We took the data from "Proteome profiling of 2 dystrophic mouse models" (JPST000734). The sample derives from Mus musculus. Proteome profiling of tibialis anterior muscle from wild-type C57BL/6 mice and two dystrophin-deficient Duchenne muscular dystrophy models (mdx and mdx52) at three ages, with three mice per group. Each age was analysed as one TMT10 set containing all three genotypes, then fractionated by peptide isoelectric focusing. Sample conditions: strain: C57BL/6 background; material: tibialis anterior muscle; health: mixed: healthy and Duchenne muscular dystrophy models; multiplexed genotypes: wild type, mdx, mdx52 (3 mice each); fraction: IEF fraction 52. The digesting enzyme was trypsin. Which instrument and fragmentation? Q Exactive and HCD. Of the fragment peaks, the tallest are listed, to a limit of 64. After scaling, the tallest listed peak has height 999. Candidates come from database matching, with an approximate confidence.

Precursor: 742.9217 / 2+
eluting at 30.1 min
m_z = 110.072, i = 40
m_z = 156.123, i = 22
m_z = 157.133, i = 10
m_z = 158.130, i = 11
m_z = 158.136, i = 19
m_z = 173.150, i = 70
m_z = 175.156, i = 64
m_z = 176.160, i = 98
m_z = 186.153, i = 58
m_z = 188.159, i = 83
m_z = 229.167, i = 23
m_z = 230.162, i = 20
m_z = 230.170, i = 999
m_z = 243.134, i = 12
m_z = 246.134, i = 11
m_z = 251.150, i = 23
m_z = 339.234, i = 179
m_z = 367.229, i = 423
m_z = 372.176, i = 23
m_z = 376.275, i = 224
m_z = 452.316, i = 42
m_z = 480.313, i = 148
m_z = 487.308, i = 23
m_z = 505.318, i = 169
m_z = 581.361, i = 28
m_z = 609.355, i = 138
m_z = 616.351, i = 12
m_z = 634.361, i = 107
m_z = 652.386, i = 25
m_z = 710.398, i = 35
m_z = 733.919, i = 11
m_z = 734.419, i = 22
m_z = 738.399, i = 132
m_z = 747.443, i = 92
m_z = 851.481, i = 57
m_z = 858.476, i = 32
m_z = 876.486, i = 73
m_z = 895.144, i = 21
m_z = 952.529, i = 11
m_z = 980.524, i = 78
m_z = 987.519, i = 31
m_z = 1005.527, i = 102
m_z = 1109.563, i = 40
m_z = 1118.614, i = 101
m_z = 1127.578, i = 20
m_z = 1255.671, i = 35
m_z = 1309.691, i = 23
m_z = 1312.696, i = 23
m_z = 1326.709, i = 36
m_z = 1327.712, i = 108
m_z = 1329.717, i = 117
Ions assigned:
ion	m/z
y1 +K[+229.1629]	376.28
y2 +E	505.32
y3 +E	634.36
y4 +L	747.44
y5 +E	876.49
y6 +E	1005.53
y7 +L	1118.61
b1 +[+229.1629]-H	367.23
b2 +L	480.31
b3 +E	609.36
b4 +E	738.40
b5 +L	851.48
b6 +E	980.52
b7 +E	1109.56
y2-H2O	487.31
y3-H2O	616.35
y5-H2O	858.48
y6-H2O	987.52
a1	339.23
a2	452.32
a3	581.36
a4	710.40
a6	952.53
p-H2O^2+	733.92
LE internal	243.13
LEE internal	372.18
imm H	110.07
cleaved tag	230.17
Proposed peptide: [+229.1629]-HLEELEEK[+229.1629] - 0.99
Modified residues: a TMT 6/10/11-plex tag on the N-terminus and a TMT 6/10/11-plex tag on K8
Calculated monoisotopic mass: 1483.8288 Da
Explained intensity: 78%
Protein's organism: Mus musculus
Observed mass: 1483.829 Da
Order not fixed by the main ion series: none